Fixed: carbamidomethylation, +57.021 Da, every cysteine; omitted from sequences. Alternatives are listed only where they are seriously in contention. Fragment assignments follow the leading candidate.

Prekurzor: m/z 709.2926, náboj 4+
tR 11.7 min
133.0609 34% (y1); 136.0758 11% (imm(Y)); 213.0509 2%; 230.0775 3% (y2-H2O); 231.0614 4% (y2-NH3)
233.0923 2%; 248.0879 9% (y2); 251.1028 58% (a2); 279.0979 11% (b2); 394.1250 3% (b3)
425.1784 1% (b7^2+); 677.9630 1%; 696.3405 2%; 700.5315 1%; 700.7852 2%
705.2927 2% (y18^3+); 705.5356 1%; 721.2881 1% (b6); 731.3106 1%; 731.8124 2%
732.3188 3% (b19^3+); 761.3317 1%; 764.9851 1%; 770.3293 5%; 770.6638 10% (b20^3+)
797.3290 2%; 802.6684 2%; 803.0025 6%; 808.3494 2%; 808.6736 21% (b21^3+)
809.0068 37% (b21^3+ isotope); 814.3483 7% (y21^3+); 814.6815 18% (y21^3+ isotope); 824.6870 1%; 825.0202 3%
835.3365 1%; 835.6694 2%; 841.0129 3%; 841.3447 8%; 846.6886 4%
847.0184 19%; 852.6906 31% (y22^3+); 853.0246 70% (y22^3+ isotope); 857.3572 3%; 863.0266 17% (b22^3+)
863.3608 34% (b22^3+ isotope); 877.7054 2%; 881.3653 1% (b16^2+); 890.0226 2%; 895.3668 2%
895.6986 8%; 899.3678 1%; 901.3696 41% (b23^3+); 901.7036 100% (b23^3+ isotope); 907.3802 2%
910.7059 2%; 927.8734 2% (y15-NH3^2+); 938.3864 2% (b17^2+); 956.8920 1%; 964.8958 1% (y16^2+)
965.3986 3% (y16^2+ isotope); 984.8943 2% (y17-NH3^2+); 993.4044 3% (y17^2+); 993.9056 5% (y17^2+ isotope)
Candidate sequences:
1) DYN(deam)GRNQGGYDRYSGGNYRDNYDN, 90%
2) DYNGRN(deam)QGGYDRYSGGNYRDNYDN, 5%
Theoretical neutral mass: 2833.1349 Da | Cleavages seen: 12 of 23 | Source protein: RNA-binding protein 3 (RBM3, P98179)

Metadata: The sample was taken from Homo sapiens. Recorded for this sample: clinical group: histologically normal; time: fetal; material: ovary; extract: basic reversed-phase peptide fractionation; method: basic reversed-phase fractionation, LTQ Orbitrap Velos; fraction: 24. Fragmentation method: HCD.